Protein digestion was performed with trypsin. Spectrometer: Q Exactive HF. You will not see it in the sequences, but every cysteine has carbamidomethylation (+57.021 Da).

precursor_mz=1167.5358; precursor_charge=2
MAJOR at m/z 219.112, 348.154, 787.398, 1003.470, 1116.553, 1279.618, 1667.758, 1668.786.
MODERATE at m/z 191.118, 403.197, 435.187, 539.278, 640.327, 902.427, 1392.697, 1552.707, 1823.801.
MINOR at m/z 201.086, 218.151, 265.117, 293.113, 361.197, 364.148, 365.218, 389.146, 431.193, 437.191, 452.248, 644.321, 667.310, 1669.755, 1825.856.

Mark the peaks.
y2 +AK at 218.151; y3 +F at 365.218; y4 +S at 452.248; y5 +S at 539.278; y6 +T at 640.327; y7 +F at 787.398; y8 +D at 902.427; y9 +T at 1003.470; y10 +L at 1116.553; y11 +Y at 1279.618; y12 +L at 1392.697; y14 +DC at 1667.758; b2 +FA at 219.112; b3 +E at 348.154; b6 +YGV at 667.310; a2 at 191.118; int. AE at 201.086; int. EY-CO at 265.117; int. EY at 293.113; int. AEY at 364.148; int. DCL at 389.146; int. YGVD at 435.187

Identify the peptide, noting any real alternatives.
FAEYGVDCLYLTDFTSSFAK
Est. probability: 0.99
Next best: n/a

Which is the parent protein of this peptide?
Riboflavin biosynthesis protein (IGS65_002560, A0AAX1K3T6), residues 84 to 103.

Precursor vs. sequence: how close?
That is an error of +0.4 ppm, since the calculated m/z is 1167.5354.

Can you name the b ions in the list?
b2, b3 and b6.

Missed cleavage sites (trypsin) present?
No missed cleavages.